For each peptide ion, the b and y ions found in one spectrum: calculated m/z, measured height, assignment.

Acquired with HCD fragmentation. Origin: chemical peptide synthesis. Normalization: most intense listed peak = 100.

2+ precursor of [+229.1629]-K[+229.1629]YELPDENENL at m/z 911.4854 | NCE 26
BEGIN PEAKS
788.917 100 "b9^2"
845.938 86 "b10^2"
602.853 76 "b6^2"
992.618 46 "b4"
724.395 33 "b8^2"
667.374 31 "b7^2"
830.353 26 "y7"
879.534 26 "b3"
587.428 11 "b1"
943.437 9 "y8"
1204.698 8 "b6"
246.145 7 "y2"
1333.740 6 "b7"
750.491 5 "b2"
1447.783 5 "b8"
545.339 4 "b5^2"
1576.826 3 "b9"
489.230 2 "y4"
132.102 1 "y1"
375.187 1 "y3"
618.273 1 "y5"
1072.479 1 "y9"
END PEAKS

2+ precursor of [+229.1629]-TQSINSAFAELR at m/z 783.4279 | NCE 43
BEGIN PEAKS
288.203 100 "y2"
175.119 80 "y1"
546.308 48 "b3"
331.218 36 "b1"
459.276 33 "b2"
931.505 33 "b7"
659.393 30 "b4"
773.435 26 "b5"
860.468 24 "b6"
907.463 14 "y8"
793.420 10 "y7"
1078.573 10 "b8"
1107.579 10 "y10"
706.388 9 "y6"
1020.547 8 "y9"
1235.638 8 "y11"
488.283 7 "y4"
635.351 7 "y5"
1149.610 6 "b9"
417.246 5 "y3"
1278.653 5 "b10"
618.323 4 "y11^2"
454.235 2 "y8^2"
END PEAKS

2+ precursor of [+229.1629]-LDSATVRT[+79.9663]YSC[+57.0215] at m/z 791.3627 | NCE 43
BEGIN PEAKS
458.281 100 "b2"
717.398 85 "b5"
616.350 73 "b4"
545.313 46 "b3"
343.254 38 "b1"
179.048 36 "y1"
266.081 29 "y2"
486.787 24 "b7^2"
816.466 21 "b6"
END PEAKS

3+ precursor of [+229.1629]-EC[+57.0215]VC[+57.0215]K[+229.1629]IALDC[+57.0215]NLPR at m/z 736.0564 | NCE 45
BEGIN PEAKS
659.329 100 "y5"
568.304 56 "b5^2"
519.243 51 "b2"
272.172 49 "y2"
359.213 42 "b1"
660.364 42 "b7^2"
774.420 34 "b9^2"
175.119 33 "y1"
624.846 29 "b6^2"
958.477 26 "y8"
618.312 23 "b3"
778.343 22 "b4"
1071.562 15 "y9"
385.256 14 "y3"
887.440 14 "y7"
499.299 10 "y4"
716.906 7 "b8^2"
911.457 5 "b11^2"
1135.600 4 "b5"
854.435 3 "b10^2"
193.132 2 "y3^2"
794.929 2 "y11^2"
844.463 2 "y12^2"
924.478 2 "y13^2"
1248.684 2 "b6"
1319.722 2 "b7"
1016.525 1 "b13^2"
END PEAKS

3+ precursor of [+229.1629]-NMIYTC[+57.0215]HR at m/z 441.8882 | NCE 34
BEGIN PEAKS
475.254 100 "b2"
344.213 74 "b1"
573.256 46 "y4"
736.320 43 "y5"
588.338 36 "b3"
472.209 26 "y3"
175.119 19 "y1"
312.178 11 "y2"
287.132 5 "y4^2"
751.401 5 "b4"
368.663 4 "y5^2"
236.608 2 "y3^2"
849.404 2 "y6"
END PEAKS

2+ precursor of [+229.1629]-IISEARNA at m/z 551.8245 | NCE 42
BEGIN PEAKS
450.279 100 "b6^2"
343.254 88 "b1"
431.236 81 "y4"
672.413 78 "b4"
456.338 52 "b2"
543.370 42 "b3"
360.199 33 "y3"
743.450 30 "b5"
647.311 23 "y6"
204.098 17 "y2"
899.551 12 "b6"
507.301 5 "b7^2"
560.279 4 "y5"
END PEAKS

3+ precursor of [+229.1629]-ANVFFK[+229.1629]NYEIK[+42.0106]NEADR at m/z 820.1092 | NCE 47
BEGIN PEAKS
175.119 100 "y1"
415.250 82 "b2"
301.207 52 "b1"
514.319 34 "b3"
361.183 27 "y3"
661.387 18 "b4"
290.146 7 "y2"
640.382 7 "b7^2"
808.456 6 "b5"
887.458 6 "y7"
490.226 5 "y4"
583.360 5 "b6^2"
604.269 5 "y5"
774.374 5 "y6"
786.435 5 "b9^2"
721.913 3 "b8^2"
1179.564 3 "y9"
1016.501 2 "y8"
1293.607 2 "y10"
END PEAKS